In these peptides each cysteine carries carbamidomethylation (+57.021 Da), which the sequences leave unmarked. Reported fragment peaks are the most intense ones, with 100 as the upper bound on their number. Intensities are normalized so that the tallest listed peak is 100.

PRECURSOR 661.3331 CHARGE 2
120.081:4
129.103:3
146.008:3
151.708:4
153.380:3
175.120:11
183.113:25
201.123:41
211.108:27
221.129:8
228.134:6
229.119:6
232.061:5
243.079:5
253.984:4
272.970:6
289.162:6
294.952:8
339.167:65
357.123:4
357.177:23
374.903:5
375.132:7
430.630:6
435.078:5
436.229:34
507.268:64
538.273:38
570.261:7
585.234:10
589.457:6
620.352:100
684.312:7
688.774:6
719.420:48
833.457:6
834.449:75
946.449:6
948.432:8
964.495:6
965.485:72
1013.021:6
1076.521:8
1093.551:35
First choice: EVQMN(deam)VLAFNR
Confidence in the match: 0.99
Monoisotopic mass: 1320.6496 Da; Precursor error: +1.5 ppm; Explained intensity: 77%; Protein's organism: Homo sapiens; Observed mass: 1320.652 Da; Residues whose order the peaks leave open: E1-V2
Peak identities:
- immonium F, 120.081
- y1, 175.120
- a2, 201.123
- b2-H2O, 211.108
- internal VQ, 228.134
- b2, 229.119
- y2, 289.162
- b3-H2O, 339.167
- b3, 357.177
- internal QMN(deam), 375.132
- y3, 436.229
- y4, 507.268
- b5-H2O, 585.234
- y5, 620.352
- y6, 719.420
- y7, 834.449
- y8, 965.485
- y9-NH3, 1076.521
- y9, 1093.551

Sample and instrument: The sample under study is from Homo sapiens. Protein digestion was performed with trypsin. Fragmentation technique: HCD.